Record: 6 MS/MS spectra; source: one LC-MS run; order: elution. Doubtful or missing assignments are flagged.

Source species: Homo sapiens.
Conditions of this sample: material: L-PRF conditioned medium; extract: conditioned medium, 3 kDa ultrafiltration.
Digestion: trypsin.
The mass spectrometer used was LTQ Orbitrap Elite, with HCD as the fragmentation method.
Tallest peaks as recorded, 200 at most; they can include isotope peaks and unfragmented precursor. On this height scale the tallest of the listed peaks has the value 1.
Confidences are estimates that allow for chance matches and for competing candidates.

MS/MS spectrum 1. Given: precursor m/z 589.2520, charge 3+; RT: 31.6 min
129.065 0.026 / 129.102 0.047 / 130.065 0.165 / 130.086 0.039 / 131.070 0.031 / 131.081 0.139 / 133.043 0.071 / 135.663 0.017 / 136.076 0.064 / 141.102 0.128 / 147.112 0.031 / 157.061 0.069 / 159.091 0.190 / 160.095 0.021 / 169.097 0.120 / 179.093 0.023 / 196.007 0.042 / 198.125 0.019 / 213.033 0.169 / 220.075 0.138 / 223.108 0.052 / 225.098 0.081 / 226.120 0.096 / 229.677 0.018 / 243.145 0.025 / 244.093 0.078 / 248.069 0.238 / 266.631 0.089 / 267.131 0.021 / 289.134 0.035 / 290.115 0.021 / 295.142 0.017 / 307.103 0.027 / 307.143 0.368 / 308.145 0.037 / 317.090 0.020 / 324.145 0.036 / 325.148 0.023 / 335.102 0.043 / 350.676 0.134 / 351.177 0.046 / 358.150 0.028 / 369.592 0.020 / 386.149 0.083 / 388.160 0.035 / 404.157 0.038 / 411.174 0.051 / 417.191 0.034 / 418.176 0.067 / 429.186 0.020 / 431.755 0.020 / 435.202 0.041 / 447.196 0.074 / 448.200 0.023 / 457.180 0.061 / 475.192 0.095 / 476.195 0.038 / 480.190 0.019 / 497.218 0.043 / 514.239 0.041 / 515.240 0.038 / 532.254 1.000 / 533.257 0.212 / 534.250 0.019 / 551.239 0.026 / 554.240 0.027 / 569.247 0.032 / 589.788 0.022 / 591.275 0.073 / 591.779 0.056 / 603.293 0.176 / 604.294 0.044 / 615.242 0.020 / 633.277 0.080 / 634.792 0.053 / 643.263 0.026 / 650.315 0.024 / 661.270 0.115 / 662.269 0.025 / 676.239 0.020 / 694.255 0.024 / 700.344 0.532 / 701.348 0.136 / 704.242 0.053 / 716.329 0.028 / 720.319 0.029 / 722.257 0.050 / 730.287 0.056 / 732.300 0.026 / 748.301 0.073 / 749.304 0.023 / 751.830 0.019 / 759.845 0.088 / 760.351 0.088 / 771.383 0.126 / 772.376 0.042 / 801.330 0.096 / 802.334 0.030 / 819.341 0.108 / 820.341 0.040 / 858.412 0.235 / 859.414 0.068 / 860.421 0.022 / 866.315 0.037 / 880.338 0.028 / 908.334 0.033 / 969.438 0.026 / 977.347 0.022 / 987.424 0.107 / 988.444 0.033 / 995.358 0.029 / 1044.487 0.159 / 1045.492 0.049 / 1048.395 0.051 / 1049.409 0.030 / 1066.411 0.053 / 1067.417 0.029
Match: SC[Carbamidomethyl]SYSHWSAPAPQC[Carbamidomethyl]K
Chance of being right: 0.99
Other contenders: nothing close
Matched peaks:
ion	m/z
y4	532.254
y6	700.344
y2	307.143
b2	248.069
y8	858.412
y4 M+1	533.257
imm W	159.091
y5	603.293
y9	1044.487
a2	220.075
y6 M+1	701.348
y6^2	350.676
int AP-CO	141.102
y7	771.383
int AP	169.097
int PQ	226.120
int SYSH	475.192
y4^2	266.631
y13^2	759.845
y13^2 M+1	760.351
int PQC[Carbamidomethyl]	386.149
int SH	225.098
y10^2	591.275
imm C(cam)	133.043
y8 M+1	859.414
y3-NH3	418.176
imm Y	136.076
y10^2 M+1	591.779
b9	1066.411
y11^2	634.792
b6-H2O	704.242
b9-H2O	1048.395
int SHW	411.174
b6	722.257
y9 M+1	1045.492
y1-H2O	129.102
y6^2 M+1	351.177
y5 M+1	604.294
b3	335.102
y9-NH3^2	514.239
y3	435.202
y1-NH3	130.086
int SYSH M+1	476.195
y2 M+1	308.145
int HW	324.145
int YSH	388.160
y2-H2O	289.134
y3-H2O	417.191
b7	908.334
y1	147.112
b8	995.358
b9 M+1	1067.417
a7	880.338
y12^2	716.329
a3	307.103
int PAPQC[Carbamidomethyl]	554.240
y8 M+2	860.421
b8-H2O	977.347
y4^2 M+1	267.131
imm W M+1	160.095
y2-NH3	290.115
b3-H2O	317.090
int PQ-CO	198.125

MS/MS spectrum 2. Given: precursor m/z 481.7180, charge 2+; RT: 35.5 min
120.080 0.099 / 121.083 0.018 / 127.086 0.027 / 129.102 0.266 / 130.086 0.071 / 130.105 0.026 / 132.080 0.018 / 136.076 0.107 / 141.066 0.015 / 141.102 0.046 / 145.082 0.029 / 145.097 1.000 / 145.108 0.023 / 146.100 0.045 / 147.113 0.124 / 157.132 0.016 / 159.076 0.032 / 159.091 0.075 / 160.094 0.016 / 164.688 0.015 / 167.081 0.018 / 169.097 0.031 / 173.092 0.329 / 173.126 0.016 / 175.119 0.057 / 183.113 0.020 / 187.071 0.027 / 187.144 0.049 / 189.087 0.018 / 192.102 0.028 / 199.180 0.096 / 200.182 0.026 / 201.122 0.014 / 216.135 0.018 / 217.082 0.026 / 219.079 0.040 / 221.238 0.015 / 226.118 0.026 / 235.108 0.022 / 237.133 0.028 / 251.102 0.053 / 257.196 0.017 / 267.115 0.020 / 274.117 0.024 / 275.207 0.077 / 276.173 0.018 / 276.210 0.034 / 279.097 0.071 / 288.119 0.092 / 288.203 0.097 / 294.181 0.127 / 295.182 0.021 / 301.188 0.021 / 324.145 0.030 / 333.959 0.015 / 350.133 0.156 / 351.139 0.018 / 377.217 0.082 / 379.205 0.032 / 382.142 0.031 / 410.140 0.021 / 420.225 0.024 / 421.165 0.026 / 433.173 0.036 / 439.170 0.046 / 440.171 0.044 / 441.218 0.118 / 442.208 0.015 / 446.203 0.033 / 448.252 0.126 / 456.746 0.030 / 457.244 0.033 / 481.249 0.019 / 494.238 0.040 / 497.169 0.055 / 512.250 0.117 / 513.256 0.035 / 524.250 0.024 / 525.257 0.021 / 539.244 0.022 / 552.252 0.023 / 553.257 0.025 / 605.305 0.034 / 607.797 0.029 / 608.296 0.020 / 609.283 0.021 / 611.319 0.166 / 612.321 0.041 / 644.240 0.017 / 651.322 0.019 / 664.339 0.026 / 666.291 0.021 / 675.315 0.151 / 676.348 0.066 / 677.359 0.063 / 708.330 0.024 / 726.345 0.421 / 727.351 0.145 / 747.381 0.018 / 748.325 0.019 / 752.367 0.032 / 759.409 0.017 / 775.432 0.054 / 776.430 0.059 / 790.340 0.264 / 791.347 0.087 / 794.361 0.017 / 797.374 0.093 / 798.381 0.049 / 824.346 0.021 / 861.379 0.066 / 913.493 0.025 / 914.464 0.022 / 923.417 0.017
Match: TADYAM[Oxidation]FK
Chance of being right: 0.99
Other contenders: nothing close
Matched peaks:
ion	m/z
a2	145.097
y6-CH4SO	726.345
b2	173.092
y1-H2O	129.102
y6	790.340
y5-CH4SO	611.319
int ADY	350.133
y5	675.315
y6-CH4SO M+1	727.351
y2	294.181
y4-CH4SO	448.252
y1	147.113
y3	441.218
y4	512.250
imm Y	136.076
imm F	120.080
b3	288.119
y6 M+1	791.347
y3-CH4SO	377.217
int DY	279.097
y1-NH3	130.086
y7	861.379
int DYAM[Oxidation]	497.169
int DY-CO	251.102
a2 M+1	146.100
y5-CH4SO M+1	612.321
int AM[Oxidation]	219.079
b4-H2O	433.173
y4 M+1	513.256
int AD-CO	159.076
int YAM[Oxidation]	382.142
int AD	187.071
y1-H2O M+1	130.105
int YA	235.108
y2 M+1	295.182
int ADY M+1	351.139
imm F M+1	121.083

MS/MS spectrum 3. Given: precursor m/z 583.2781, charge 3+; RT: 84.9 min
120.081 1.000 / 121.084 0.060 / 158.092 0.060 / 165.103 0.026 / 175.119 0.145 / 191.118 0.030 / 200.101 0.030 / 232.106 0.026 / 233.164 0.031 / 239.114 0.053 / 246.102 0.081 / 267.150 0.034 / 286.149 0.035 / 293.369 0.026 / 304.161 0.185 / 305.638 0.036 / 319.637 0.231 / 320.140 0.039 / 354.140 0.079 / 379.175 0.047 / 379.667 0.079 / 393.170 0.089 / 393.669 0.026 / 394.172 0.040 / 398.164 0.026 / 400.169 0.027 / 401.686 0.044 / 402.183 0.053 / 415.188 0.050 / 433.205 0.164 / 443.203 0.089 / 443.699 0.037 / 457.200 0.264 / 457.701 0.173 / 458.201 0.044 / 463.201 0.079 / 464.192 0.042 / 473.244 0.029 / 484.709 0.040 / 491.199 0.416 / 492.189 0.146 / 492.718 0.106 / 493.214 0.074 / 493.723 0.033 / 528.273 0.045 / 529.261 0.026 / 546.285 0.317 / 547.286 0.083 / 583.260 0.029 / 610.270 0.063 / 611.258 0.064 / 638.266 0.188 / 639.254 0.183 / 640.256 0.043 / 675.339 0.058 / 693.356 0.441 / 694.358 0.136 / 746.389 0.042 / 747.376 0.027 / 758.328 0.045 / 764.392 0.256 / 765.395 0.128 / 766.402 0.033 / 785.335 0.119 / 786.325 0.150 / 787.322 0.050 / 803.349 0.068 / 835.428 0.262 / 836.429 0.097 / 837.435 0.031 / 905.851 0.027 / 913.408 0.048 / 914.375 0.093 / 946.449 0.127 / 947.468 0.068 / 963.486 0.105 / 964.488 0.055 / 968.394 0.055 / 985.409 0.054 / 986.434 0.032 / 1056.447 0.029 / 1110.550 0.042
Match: QQD[Dehydrated]HFFQAAFLEER
Chance of being right: 0.80
Other contenders: nothing close
Matched peaks:
ion	m/z
imm F	120.081
y5	693.356
b4	491.199
y4	546.285
b7^2	457.200
y7	835.428
y6	764.392
b5^2	319.637
b5	638.266
y2	304.161
b7^2 M+1	457.701
y3	433.205
y1	175.119
y5 M+1	694.358
y6 M+1	765.395
b6	785.335
b8^2	492.718
y8	963.486
y7 M+1	836.429
b6^2	393.170
y4 M+1	547.286
b4^2	246.102
b3	354.140
a4	463.201
a5	610.270
y1-NH3	158.092
imm F M+1	121.084
y5-H2O	675.339
y8 M+1	964.488
b2-H2O	239.114
y3-H2O	415.188
y4-H2O	528.273
b7^2 M+2	458.201
y6-H2O	746.389
y9	1110.550
b5^2 M+1	320.140
y2-H2O	286.149
y6 M+2	766.402
y7 M+2	837.435
int QA	200.101
y8-H2O^2	473.244
y4-NH3	529.261
b6^2 M+1	393.669

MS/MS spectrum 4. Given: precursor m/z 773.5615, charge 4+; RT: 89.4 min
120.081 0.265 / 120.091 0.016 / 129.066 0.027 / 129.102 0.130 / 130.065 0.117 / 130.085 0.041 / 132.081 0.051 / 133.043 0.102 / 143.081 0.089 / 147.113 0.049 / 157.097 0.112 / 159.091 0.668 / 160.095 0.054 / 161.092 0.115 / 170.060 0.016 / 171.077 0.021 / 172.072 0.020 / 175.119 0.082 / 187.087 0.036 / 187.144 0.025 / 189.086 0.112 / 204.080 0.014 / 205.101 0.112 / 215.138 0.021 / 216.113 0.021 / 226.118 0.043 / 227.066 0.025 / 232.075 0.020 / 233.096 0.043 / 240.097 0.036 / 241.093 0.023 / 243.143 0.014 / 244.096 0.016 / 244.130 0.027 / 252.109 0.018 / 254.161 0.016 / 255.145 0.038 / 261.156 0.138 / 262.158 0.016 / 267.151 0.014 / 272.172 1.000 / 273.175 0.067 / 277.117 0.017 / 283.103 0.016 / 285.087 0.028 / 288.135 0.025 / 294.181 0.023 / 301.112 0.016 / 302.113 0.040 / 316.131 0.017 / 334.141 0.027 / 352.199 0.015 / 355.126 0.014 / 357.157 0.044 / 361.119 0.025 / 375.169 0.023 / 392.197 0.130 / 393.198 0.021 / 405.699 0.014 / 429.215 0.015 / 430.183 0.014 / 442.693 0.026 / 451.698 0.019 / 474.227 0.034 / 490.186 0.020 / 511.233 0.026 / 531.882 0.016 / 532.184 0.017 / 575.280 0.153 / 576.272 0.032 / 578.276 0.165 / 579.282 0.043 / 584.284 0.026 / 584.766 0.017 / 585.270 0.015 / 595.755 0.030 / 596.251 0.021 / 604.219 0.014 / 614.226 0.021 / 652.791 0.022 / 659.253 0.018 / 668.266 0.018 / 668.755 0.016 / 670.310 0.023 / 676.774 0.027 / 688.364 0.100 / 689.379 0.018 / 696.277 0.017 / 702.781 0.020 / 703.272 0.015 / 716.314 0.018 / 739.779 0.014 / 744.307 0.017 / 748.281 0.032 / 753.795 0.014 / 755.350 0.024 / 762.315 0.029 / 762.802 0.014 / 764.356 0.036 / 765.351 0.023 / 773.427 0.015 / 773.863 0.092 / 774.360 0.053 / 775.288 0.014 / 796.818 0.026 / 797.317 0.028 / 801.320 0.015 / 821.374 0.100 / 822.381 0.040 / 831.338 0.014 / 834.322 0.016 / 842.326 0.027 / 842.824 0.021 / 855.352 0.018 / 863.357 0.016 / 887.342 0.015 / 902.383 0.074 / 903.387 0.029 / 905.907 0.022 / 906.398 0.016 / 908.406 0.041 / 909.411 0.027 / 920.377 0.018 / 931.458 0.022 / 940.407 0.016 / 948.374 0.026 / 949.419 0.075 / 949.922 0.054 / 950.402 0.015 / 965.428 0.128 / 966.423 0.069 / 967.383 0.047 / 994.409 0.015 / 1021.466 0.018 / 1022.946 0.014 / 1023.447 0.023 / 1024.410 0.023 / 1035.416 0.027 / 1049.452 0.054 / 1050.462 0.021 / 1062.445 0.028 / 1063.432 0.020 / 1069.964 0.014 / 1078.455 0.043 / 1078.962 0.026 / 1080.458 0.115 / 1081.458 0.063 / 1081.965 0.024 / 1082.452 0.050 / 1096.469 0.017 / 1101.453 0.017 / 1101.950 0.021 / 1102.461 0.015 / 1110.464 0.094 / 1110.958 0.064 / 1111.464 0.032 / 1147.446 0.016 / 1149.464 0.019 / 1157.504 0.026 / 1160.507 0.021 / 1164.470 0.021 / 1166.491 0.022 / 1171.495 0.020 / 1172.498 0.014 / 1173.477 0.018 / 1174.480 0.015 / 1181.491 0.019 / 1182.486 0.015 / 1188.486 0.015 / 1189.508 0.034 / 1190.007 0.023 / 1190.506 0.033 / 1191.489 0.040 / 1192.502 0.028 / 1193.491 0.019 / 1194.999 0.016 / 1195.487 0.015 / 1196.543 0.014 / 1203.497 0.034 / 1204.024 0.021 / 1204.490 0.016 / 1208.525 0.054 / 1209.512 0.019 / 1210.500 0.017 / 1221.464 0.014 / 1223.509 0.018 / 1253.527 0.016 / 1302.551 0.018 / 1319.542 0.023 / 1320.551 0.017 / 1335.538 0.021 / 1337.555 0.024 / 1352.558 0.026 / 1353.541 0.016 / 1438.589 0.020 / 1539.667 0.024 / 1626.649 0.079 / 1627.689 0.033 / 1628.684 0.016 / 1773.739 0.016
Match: STWDNDNDKFEGNC[Carbamidomethyl]AEQDGSGWWMNK
Chance of being right: 0.99
Other contenders: nothing close
Matched peaks:
ion	m/z
imm W	159.091
imm F	120.081
y4	578.276
y2	261.156
y3	392.197
y1-H2O	129.102
y8	965.428
y9	1080.458
a2	161.092
b2	189.086
imm C(cam)	133.043
y6	821.374
y9 M+1	1081.458
imm W M+1	160.095
y10	1208.525
y1	147.113
b3-H2O	357.157
y4 M+1	579.282
y7	908.406
y1-NH3	130.085
y6 M+1	822.381
int WD	302.113
y10-NH3	1191.489
y5	764.356
y10-H2O^2	595.755
b13^2	762.315
y10-NH3 M+1	1192.502
y9-H2O	1062.445
y2-NH3	244.130
b11^2	676.774
int FEG	334.141
y7 M+1	909.411
b14^2	842.326
b11	1352.558
int C[Carbamidomethyl]AE	361.119
int TW	288.135
y11	1337.555
y11-H2O	1319.542
b3	375.169
b2-H2O	171.077
b11-NH3	1335.538
y3 M+1	393.198
b14^2 M+1	842.824
y9-NH3	1063.432
int GN	172.072
int C[Carbamidomethyl]A	232.075
b4	490.186
b11-NH3^2	668.266
b10	1223.509
int FEG-H2O	316.131
b12-H2O^2	696.277
int FE	277.117
y11-H2O M+1	1320.551
y2 M+1	262.158
int EGN	301.112
int EGN-H2O	283.103
int C[Carbamidomethyl]A-CO	204.080
b13-NH3^2	753.795

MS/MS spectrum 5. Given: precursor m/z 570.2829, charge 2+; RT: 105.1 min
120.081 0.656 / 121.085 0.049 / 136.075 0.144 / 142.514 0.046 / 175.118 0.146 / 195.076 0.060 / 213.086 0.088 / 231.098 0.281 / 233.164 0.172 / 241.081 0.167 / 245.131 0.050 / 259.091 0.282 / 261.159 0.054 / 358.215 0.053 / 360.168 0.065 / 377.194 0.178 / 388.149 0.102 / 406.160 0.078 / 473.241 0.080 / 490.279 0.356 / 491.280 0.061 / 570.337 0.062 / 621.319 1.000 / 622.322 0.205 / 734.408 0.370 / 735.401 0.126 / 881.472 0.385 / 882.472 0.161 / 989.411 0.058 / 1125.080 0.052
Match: EEFIMLMAR
Chance of being right: 0.99
Other contenders: nothing close
Matched peaks:
ion	m/z
y5	621.319
imm F	120.081
y7	881.472
y6	734.408
y4	490.279
b2	259.091
a2	231.098
y5 M+1	622.322
y3	377.194
int FI-CO	233.164
b2-H2O	241.081
y7 M+1	882.472
y1	175.118
b3-H2O	388.149
b3	406.160
y3-NH3	360.168
y4 M+1	491.280
int FI	261.159
int IML	358.215
int IM	245.131
imm F M+1	121.085

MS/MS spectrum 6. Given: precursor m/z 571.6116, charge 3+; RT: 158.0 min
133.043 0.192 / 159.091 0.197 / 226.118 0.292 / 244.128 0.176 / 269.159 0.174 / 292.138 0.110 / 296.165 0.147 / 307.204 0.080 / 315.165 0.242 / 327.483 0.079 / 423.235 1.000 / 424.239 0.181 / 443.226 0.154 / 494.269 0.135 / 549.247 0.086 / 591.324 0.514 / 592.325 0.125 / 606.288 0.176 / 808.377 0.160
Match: [Carbamyl]-SIAQYWLGC[Carbamidomethyl]PAPGHL
Chance of being right: 0.90
Other contenders: nothing close
Matched peaks:
ion	m/z
y4	423.235
y6	591.324
b2-H2O	226.118
b3	315.165
imm W	159.091
imm C(cam)	133.043
y4 M+1	424.239
b2	244.128
b5	606.288
y2	269.159
y8	808.377
b4	443.226
y6^2	296.165
y5	494.269
y6 M+1	592.325
int PGH	292.138
int AQYW	549.247